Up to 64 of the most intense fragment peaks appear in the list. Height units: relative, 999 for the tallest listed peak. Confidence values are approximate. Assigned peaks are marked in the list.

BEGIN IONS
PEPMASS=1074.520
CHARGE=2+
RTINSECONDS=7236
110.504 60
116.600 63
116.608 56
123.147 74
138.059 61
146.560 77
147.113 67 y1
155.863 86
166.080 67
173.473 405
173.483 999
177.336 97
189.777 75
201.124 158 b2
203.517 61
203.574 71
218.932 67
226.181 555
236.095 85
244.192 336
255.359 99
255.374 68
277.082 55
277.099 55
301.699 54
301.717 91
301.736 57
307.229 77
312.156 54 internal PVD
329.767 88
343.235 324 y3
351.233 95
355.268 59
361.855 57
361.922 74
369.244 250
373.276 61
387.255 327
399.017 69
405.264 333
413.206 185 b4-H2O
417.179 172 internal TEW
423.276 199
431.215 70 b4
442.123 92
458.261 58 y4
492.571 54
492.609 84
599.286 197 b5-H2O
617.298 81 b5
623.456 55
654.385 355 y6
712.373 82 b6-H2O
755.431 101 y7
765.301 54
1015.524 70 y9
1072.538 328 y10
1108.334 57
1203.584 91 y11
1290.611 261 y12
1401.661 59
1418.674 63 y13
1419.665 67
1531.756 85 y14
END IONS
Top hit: SITEWLQSMGMETPVDPVK
Assignment confidence: very high
Mods: none; Formula: C94H150N22O31S2; Calculated monoisotopic mass: 2147.0279 Da; Cleavages seen: 13 of 18; Taxon: Nitratidesulfovibrio vulgaris; Precursor neutral mass: 2147.025 Da

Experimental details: Taxon: Nitratidesulfovibrio vulgaris str. Hildenborough. Sample details: strain: Hildenborough DSM 644; material: whole cell pellet; treatment: no sulfamethoxazole; dose: 0 µM; medium: hydrogen, acetate, sulfate; time: day 31, late stationary phase; extract: tryptic digest of crude extract. Cleaved with trypsin. Mass spectrometer: Orbitrap Fusion. Fragmentation method: HCD.